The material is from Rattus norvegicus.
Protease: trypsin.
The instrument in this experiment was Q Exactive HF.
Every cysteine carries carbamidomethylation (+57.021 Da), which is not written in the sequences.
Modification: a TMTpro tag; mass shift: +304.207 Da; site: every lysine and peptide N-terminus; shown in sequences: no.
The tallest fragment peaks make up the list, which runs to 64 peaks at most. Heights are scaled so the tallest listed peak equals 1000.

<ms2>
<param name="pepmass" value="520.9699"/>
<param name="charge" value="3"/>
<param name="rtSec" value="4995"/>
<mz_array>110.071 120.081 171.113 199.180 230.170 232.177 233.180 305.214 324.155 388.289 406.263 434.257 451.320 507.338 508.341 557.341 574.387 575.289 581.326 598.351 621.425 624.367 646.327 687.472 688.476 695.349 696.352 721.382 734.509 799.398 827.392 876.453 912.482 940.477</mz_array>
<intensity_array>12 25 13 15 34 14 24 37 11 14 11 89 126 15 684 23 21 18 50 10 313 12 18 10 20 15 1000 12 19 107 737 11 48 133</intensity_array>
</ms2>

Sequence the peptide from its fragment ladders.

The neutral mass of the precursor (m/z 520.9699, 3+) is 1559.888 Da.

From a start of water plus a proton (19.018), the y ions read from the C-terminal end:
y1 451.320: +432.302 = K(+304.21)
y2 508.341: +57.021 = G
y3 621.425: +113.084 = L/I
y4 734.509: +113.084 = L/I
MH+ minus the last y ion: 826.39 = a gap that this step does not resolve

b series read N-terminus first; origin at a proton (1.007):
b1 434.257: +433.250 = E with the terminal +304.21
b2 581.326: +147.069 = F
b3 696.352: +115.026 = D
b4 827.392: +131.040 = M
b5 940.477: +113.085 = L/I
From: last b ion; to: whole peptide (MH+ - H2O); difference: 602.41 = a gap that this step does not resolve

Peptide: EFDMILGK | calculated mass: 1559.888 Da. Caveat: nothing in these steps tells L from I.

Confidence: very high
What each peak is: [(451.32, "y1"), (508.34, "y2"), (621.43, "y3"), (734.51, "y4"), (434.26, "b1"), (581.33, "b2"), (696.35, "b3"), (827.39, "b4"), (940.48, "b5"), (406.26, "a1"), (799.40, "a4"), (912.48, "a5"), (171.11, "internal LG"), (120.08, "imm. F"), (305.21, "intact tag")]